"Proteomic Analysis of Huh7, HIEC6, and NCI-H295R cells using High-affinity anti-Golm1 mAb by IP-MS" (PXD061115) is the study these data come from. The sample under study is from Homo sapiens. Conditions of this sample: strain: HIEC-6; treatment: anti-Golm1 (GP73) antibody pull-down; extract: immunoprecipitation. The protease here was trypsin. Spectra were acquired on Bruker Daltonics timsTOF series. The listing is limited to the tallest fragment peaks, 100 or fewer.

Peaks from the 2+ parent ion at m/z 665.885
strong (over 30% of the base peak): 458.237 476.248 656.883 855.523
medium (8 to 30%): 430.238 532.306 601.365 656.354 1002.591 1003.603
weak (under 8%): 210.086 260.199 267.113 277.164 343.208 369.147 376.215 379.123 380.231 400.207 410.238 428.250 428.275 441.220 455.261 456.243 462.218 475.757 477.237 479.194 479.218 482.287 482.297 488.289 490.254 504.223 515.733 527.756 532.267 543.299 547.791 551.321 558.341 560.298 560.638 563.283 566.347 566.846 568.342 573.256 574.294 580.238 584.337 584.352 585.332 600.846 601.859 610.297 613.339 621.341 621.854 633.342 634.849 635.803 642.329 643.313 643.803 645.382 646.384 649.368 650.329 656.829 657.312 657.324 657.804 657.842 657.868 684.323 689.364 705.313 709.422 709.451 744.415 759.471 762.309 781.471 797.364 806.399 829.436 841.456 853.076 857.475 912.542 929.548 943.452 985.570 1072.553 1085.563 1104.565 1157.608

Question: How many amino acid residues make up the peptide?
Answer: 12 amino acid residues.

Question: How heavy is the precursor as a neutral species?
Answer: Multiplying (m/z − 1.00728) by 2 gives a neutral mass of 1329.755 Da.

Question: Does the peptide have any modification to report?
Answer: None to report.

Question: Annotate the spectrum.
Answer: 855.523 -> y(8)+ | 656.883 -> p-H2O++ | 458.237 -> b(4)-H2O+ | 476.248 -> b(4)+ | 1003.603 -> y(9)+ isotope | 1002.591 -> y(9)+ | 532.306 -> y(5)+ | 601.365 -> y(11)++ | 482.297 -> internal PILSA | 260.199 -> y(2)+ | 645.382 -> y(6)+ | 985.570 -> y(9)-NH3+ | 428.250 -> y(4)-NH3+

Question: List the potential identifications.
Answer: EAKFPILSANIK
Confidence: 0.99